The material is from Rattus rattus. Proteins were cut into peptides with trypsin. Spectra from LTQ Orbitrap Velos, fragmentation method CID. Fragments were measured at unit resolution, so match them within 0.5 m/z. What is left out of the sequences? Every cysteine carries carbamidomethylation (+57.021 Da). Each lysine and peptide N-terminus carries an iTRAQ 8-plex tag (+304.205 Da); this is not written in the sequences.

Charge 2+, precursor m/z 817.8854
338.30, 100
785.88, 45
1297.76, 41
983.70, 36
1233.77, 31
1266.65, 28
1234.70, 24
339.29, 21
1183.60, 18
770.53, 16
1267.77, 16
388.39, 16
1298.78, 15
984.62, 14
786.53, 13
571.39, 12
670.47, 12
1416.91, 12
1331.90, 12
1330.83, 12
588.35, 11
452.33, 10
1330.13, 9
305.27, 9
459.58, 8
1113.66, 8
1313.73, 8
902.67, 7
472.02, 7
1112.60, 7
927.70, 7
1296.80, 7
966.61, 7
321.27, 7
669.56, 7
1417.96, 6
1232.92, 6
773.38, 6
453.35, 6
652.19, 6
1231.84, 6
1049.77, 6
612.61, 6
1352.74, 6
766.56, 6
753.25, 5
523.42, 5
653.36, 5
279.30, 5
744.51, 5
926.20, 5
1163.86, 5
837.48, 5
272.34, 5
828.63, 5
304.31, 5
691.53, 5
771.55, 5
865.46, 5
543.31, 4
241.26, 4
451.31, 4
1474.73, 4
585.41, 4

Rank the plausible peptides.
  M(+15.99)AEGGVTSEDYR 0.99

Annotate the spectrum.
y2 +YR (338.30) | y5 +SED (669.56) | y6 +T (770.53) | y9 +GGV (983.70) | y10 +E (1112.60) | y11 +A (1183.60) | b1 +M(+15.99) (452.33) | b2 +A (523.42) | b5 +EGG (766.56) | b6 +V (865.46) | b10 (1297.76) | y2-NH3 (321.27) | b4-H2O (691.53) | a6 (837.48) | y6 M+1 (771.55) | y9 M+1 (984.62) | b10 M+1 (1298.78)

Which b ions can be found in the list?
b1, b2, b5, b6 and b10.

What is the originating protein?
Ataxin-3 (Atxn3, O35815, Rattus norvegicus), residues 48 to 59.

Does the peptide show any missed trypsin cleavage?
There are none.